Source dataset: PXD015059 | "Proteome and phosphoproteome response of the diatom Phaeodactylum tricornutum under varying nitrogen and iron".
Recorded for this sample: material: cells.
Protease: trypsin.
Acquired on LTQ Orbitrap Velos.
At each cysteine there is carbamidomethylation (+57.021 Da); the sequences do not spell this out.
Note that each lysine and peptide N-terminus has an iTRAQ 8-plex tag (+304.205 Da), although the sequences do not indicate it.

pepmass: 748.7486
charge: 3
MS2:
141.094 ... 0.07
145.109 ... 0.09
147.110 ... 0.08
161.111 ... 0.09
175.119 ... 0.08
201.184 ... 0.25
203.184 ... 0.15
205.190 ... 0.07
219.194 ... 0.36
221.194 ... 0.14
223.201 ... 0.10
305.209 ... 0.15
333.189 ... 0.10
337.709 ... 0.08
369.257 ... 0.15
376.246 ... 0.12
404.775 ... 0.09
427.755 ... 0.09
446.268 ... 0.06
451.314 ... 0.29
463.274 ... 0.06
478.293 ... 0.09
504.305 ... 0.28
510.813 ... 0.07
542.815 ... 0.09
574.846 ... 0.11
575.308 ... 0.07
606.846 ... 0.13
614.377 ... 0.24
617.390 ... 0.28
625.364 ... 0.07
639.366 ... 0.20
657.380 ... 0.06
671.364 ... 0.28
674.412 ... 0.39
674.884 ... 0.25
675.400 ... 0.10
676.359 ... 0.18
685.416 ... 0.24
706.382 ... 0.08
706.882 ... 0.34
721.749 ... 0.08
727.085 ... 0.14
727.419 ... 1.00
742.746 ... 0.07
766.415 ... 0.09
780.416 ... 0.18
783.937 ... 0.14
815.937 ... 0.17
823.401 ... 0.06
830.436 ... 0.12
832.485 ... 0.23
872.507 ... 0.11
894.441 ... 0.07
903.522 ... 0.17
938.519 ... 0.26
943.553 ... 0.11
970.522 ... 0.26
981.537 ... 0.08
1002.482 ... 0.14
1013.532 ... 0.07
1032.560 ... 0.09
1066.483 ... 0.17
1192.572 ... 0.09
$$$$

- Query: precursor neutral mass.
  2243.224 Da, i.e. (m/z − 1.00728) × 3.

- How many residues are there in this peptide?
  11 amino acid residues.

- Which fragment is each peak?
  [(451.314, "y1"), (614.377, "y2"), (685.416, "y3"), (832.485, "y4"), (903.522, "y5"), (1032.560, "y6"), (369.257, "b1 2+"), (404.775, "b2 2+"), (478.293, "b3 2+"), (542.815, "b4 2+"), (606.846, "b5 2+"), (671.364, "b6 2+"), (706.882, "b7 2+"), (780.416, "b8 2+"), (815.937, "b9 2+"), (727.419, "precursor-CH4SO 3+"), (742.746, "precursor-H2O 3+"), (305.209, "intact tag")]

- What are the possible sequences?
  KAM[+15.9949]EQEAFAYK (prob. 99%)

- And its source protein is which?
  Uncharacterized protein (PTTT1_LOCUS19462, A0A8J9TKG6), residues 20 to 30.

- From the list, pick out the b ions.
  b1, b2, b3, b4, b5, b6, b7, b8 and b9.

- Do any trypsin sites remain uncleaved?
  The number of missed sites is 1: after K1.

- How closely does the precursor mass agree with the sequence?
  Against the calculated m/z of 748.7535, the error is -6.6 ppm.